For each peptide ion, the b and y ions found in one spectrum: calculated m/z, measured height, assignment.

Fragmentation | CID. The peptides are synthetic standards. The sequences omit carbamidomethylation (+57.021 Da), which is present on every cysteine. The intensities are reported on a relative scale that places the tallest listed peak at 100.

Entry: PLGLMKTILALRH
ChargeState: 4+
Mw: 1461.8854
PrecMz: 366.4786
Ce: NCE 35
moz: [156.077, 156.593, 203.799, 211.144, 213.135, 241.494, 248.653, 268.166, 275.176, 305.195, 312.178, 317.875, 320.696, 371.220, 381.250, 399.250, 412.261, 418.257, 425.262, 427.762, 436.613, 455.951, 476.309, 484.304, 496.299, 512.290, 519.823, 541.829, 598.371, 609.383, 626.882, 640.385, 722.467, 741.433, 823.515, 854.517]
h: [41.0, 6.0, 3.0, 12.0, 12.0, 4.0, 27.0, 10.0, 11.0, 28.0, 34.0, 6.0, 4.0, 3.0, 29.0, 7.0, 66.0, 100.0, 65.0, 21.0, 85.0, 91.0, 26.0, 23.0, 84.0, 32.0, 3.0, 15.0, 10.0, 35.0, 12.0, 17.0, 3.0, 3.0, 1.0, 1.0]
annotation: ["y1", "y2^2+", "y5^3+", "b2", "y3^2+", "y6^3+", "y4^2+", "b3", "y7^3+", "y5^2+", "y2", "y8^3+", "b6^2+", "b7^2+", "b4", "y10^3+", "y7^2+", "y11^3+", "y3", "b8^2+", "b12^3+", "y12^3+", "y8^2+", "b9^2+", "y4", "b5", "b10^2+", "y9^2+", "y10^2+", "y5", "y11^2+", "b6", "y6", "b7", "y7", "b8"]

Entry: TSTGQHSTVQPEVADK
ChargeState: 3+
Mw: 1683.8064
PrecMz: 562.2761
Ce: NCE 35
moz: [189.087, 262.140, 329.674, 333.177, 347.156, 393.703, 432.245, 443.237, 450.215, 493.761, 514.244, 537.277, 658.341, 676.826, 698.347, 748.871, 769.858, 786.399, 792.387, 800.353, 885.468, 899.422, 1027.480]
h: [15.0, 5.0, 17.5, 5.0, 2.5, 12.5, 30.0, 5.0, 22.5, 37.5, 45.0, 10.0, 87.5, 5.0, 25.0, 100.0, 7.5, 20.0, 7.5, 5.0, 2.5, 10.0, 7.5]
annotation: ["b2", "y2", "y6^2+", "y3", "b4", "y7^2+", "y4", "y8^2+", "b9^2+", "y9^2+", "b10^2+", "y10^2+", "y6", "b13^2+", "y13^2+", "y14^2+", "b15^2+", "y7", "y15^2+", "b8", "y8", "b9", "b10"]

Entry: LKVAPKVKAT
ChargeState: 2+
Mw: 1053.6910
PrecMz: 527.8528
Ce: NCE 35
moz: [191.103, 242.186, 319.198, 322.211, 341.255, 357.729, 407.263, 412.292, 418.266, 432.805, 468.324, 471.311, 509.345, 546.361, 637.440, 643.414, 714.451, 736.508, 813.519, 864.603, 935.640, 941.614]
h: [2.0, 27.0, 4.0, 2.0, 20.0, 1.0, 9.0, 23.0, 5.0, 27.0, 71.0, 18.0, 9.0, 2.0, 2.0, 51.0, 53.0, 7.0, 100.0, 15.0, 4.0, 1.0]
annotation: ["y2", "b2", "y3", "y6^2+", "b3", "y7^2+", "y8^2+", "b4", "y4", "b8^2+", "b9^2+", "y9^2+", "b5", "y5", "b6", "y6", "y7", "b7", "y8", "b8", "b9", "y9"]

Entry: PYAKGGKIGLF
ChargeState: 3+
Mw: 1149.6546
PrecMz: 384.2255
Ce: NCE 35
moz: [166.086, 230.631, 259.142, 261.123, 279.170, 332.160, 336.192, 346.211, 351.700, 408.242, 410.258, 436.753, 445.777, 449.276, 460.255, 493.295, 527.308, 574.298, 577.371, 634.392, 691.414, 702.393, 815.477, 872.499, 890.546]
h: [60.0, 5.0, 2.0, 20.0, 3.0, 12.0, 2.0, 5.0, 5.0, 12.0, 12.0, 10.0, 30.0, 1.0, 8.0, 85.0, 100.0, 1.0, 2.0, 3.0, 15.0, 2.0, 1.0, 1.0, 1.0]
annotation: ["y1", "b4^2+", "b5^2+", "b2", "y2", "b3", "y3", "y7^2+", "b7^2+", "b8^2+", "y8^2+", "b9^2+", "y9^2+", "y4", "b4", "b10^2+", "y10^2+", "b6", "y5", "y6", "y7", "b7", "b8", "b9", "y9"]

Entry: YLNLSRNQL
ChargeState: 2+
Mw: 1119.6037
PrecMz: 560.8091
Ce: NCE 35
moz: [260.160, 277.155, 374.203, 391.198, 422.735, 431.233, 479.277, 495.262, 504.282, 530.305, 591.314, 617.337, 730.421, 747.415, 844.464, 861.458, 957.548, 989.516]
h: [5.0, 34.0, 7.0, 42.0, 15.0, 7.0, 7.0, 94.0, 38.0, 32.0, 6.0, 87.0, 31.0, 15.0, 100.0, 10.0, 4.0, 5.0]
annotation: ["y2", "b2", "y3", "b3", "y7^2+", "b7^2+", "y8^2+", "b8^2+", "b4", "y4", "b5", "y5", "y6", "b6", "y7", "b7", "y8", "b8"]